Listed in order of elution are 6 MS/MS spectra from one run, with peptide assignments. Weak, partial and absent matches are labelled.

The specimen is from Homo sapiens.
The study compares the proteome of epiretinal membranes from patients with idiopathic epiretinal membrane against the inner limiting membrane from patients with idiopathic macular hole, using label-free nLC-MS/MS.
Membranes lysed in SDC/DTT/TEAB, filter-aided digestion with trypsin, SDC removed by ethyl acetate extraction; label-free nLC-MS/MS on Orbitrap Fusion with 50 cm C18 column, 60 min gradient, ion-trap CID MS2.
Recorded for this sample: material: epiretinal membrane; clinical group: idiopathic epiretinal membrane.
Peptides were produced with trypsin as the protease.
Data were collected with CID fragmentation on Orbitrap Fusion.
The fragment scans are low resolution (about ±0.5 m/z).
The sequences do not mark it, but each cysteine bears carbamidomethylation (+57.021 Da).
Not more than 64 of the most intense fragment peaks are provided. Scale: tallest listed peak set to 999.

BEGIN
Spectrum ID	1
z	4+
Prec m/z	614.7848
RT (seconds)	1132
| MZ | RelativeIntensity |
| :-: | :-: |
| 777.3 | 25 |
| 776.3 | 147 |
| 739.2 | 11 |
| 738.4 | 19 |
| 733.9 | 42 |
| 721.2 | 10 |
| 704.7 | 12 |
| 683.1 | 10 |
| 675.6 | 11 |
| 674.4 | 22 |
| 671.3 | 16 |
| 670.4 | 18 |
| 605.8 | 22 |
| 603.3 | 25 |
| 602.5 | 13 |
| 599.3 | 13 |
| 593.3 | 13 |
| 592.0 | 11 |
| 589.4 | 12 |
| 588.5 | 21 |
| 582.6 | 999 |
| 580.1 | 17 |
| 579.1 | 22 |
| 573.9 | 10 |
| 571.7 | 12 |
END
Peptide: unidentified

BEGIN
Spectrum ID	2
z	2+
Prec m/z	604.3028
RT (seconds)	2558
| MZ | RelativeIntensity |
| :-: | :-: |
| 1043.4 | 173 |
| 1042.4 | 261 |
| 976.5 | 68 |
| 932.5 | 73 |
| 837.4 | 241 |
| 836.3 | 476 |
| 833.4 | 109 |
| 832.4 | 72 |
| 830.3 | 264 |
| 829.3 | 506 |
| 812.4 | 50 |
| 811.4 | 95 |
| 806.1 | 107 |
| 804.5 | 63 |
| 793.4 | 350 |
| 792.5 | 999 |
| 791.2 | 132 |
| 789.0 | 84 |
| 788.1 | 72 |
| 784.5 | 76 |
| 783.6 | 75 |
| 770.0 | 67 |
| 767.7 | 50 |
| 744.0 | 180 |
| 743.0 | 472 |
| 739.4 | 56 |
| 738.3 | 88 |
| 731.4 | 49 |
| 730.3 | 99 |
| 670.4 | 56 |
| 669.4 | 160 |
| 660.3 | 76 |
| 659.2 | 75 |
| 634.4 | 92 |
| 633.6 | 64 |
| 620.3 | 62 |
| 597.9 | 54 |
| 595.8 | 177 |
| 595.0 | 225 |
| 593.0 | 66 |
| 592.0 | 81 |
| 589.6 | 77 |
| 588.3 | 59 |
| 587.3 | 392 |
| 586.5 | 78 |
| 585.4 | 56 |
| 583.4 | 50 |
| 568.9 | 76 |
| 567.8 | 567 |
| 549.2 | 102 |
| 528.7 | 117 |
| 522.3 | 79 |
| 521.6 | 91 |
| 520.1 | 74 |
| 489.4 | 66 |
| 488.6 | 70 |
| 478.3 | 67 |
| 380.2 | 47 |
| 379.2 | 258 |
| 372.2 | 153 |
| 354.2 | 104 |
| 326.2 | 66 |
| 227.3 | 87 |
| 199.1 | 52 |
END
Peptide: GTGGVDTAAVGGVF
Posterior probability: 90%
Calculated mass: 1206.5881 Da | Organism: Homo sapiens
Assigned peaks:
m/z 379.2: y4
m/z 478.3: y5
m/z 549.2: y6
m/z 620.3: y7
m/z 836.3: y9
m/z 372.2: b5
m/z 659.2: b8
m/z 730.3: b9
m/z 829.3: b10
m/z 1042.4: b13
m/z 354.2: b5-H2O
m/z 811.4: b10-H2O
m/z 380.2: y4 13C
m/z 731.4: b9 13C
m/z 812.4: b10-H2O 13C
m/z 830.3: b10 13C
m/z 837.4: y9 13C
m/z 1043.4: b13 13C

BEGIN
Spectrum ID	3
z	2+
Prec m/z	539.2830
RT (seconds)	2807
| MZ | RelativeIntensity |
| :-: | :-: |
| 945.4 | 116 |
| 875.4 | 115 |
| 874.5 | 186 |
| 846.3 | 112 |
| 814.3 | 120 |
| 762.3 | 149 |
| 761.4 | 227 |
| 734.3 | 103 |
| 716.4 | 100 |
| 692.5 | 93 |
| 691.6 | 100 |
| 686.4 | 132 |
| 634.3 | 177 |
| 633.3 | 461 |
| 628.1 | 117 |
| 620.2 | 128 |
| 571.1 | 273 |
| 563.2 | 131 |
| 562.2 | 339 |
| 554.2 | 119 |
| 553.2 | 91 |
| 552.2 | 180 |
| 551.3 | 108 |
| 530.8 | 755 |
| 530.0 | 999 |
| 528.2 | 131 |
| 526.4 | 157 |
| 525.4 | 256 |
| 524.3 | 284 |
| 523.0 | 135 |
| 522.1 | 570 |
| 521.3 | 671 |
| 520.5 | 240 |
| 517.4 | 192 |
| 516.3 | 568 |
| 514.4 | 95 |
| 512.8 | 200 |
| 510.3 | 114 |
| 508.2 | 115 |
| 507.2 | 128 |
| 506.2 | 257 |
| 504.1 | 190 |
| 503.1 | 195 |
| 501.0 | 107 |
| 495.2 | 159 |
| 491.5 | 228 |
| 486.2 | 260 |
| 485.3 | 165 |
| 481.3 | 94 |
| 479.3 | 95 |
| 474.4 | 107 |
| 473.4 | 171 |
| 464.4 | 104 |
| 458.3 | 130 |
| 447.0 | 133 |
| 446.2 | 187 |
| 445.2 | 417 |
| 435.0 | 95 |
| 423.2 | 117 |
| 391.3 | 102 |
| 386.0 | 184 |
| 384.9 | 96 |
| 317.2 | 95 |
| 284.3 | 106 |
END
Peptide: VDFSLAGALNA
Posterior probability: 98%
Calculated mass: 1076.5502 Da | Organism: Homo sapiens
Assigned peaks:
m/z 317.2: y3
m/z 445.2: y5
m/z 516.3: y6
m/z 716.4: y8
m/z 562.2: b5
m/z 633.3: b6
m/z 761.4: b8
m/z 874.5: b9
m/z 530.0: precursor-H2O^2+
m/z 517.4: y6 13C
m/z 563.2: b5 13C
m/z 634.3: b6 13C
m/z 875.4: b9 13C

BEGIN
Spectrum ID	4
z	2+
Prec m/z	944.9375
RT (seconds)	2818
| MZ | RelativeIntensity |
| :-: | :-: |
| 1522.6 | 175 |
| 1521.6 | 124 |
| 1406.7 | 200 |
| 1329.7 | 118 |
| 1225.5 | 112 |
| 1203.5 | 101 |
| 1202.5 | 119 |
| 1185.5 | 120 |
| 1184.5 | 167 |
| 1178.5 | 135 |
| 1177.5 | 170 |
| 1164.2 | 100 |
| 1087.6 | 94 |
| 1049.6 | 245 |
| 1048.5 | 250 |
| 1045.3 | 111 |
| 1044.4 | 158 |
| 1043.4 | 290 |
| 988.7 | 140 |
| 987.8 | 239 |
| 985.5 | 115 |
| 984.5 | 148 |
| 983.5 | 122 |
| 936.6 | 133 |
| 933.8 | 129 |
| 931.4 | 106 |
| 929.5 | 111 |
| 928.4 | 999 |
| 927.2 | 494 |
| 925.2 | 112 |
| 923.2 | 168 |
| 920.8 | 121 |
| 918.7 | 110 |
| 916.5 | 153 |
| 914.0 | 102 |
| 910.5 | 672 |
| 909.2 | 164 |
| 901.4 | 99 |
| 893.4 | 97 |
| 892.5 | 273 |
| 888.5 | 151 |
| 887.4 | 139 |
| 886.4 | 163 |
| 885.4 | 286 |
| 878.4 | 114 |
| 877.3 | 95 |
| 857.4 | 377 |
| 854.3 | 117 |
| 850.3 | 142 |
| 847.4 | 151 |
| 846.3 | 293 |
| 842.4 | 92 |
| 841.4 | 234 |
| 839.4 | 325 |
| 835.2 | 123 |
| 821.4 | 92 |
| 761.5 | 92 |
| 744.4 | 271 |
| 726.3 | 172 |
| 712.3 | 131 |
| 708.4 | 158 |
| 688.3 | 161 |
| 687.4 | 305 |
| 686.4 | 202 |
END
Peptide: WGDAGAEYVVESTGVFTT
Posterior probability: 75%
Assigned peaks:
m/z 712.3: y7
m/z 841.4: y8
m/z 1202.5: y11
m/z 687.4: b7
m/z 850.3: b8
m/z 1048.5: b10
m/z 1177.5: b11
m/z 1521.6: b15
m/z 931.4: b9-H2O
m/z 688.3: b7 13C
m/z 842.4: y8 13C
m/z 1178.5: b11 13C
m/z 1203.5: y11 13C

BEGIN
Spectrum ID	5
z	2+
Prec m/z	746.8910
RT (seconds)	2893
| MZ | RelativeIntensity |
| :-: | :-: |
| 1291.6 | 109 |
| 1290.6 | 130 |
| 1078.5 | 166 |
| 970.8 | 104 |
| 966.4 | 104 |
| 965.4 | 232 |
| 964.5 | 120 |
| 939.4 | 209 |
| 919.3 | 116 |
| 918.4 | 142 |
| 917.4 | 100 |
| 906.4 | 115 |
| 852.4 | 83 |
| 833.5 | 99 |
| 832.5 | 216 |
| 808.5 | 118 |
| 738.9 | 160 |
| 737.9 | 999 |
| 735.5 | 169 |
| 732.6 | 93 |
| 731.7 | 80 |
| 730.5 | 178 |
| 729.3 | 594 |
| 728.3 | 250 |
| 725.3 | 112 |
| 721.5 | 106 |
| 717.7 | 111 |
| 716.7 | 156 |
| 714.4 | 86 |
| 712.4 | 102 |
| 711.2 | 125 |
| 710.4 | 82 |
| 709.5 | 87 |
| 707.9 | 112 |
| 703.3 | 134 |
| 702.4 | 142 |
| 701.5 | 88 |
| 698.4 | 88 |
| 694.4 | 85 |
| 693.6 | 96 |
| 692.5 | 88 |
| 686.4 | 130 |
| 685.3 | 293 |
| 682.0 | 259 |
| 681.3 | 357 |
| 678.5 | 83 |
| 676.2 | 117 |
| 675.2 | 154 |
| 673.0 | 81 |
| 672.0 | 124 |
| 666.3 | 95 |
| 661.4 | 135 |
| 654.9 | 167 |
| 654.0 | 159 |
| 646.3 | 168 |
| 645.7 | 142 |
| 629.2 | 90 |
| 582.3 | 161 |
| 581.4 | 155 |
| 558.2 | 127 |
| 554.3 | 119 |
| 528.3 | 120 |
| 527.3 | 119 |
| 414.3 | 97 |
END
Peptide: VLVLEMFSGGDAAAL
Posterior probability: 80%
Assigned peaks:
m/z 661.4: y8
m/z 808.5: y9
m/z 939.4: y10
m/z 554.3: b5
m/z 685.3: b6
m/z 832.5: b7
m/z 1290.6: b13
m/z 737.9: precursor-H2O^2+
m/z 686.4: b6 13C
m/z 833.5: b7 13C
m/z 1291.6: b13 13C

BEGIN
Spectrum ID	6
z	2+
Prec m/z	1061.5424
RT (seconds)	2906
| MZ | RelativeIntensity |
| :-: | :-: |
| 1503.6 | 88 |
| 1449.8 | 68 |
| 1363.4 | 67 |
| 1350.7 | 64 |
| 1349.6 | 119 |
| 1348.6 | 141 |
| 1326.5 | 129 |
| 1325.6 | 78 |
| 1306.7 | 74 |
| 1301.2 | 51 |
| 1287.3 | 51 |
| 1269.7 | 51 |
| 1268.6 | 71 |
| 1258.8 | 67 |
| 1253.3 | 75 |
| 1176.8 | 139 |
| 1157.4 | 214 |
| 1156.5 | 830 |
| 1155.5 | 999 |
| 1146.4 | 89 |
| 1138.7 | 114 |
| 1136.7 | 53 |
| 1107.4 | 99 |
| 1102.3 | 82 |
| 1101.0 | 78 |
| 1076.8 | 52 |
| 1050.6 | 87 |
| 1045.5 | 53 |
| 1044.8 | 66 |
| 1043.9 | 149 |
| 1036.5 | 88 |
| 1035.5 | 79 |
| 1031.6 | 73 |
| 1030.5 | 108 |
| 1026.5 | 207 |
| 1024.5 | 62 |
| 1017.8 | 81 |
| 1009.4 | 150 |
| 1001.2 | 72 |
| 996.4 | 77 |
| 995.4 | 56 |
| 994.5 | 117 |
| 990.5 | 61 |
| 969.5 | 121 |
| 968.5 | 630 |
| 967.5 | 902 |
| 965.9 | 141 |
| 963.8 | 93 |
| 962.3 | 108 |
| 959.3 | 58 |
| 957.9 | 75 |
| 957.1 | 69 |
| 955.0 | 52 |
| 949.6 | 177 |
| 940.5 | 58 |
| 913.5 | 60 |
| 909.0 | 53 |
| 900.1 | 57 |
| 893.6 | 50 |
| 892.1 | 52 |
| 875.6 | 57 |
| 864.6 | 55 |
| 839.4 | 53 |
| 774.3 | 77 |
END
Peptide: ILVQDDLGLPNGLTFDAFSS
Posterior probability: 90%
Calculated mass: 2121.0630 Da | Organism: Homo sapiens
Assigned peaks:
m/z 774.3: y7
m/z 1155.5: y11
m/z 1268.6: y12
m/z 1325.6: y13
m/z 967.5: b9
m/z 1348.6: b13
m/z 1449.8: b14
m/z 949.6: b9-H2O
m/z 1036.5: a10
m/z 968.5: b9 13C
m/z 1156.5: y11 13C
m/z 1269.7: y12 13C
m/z 1349.6: b13 13C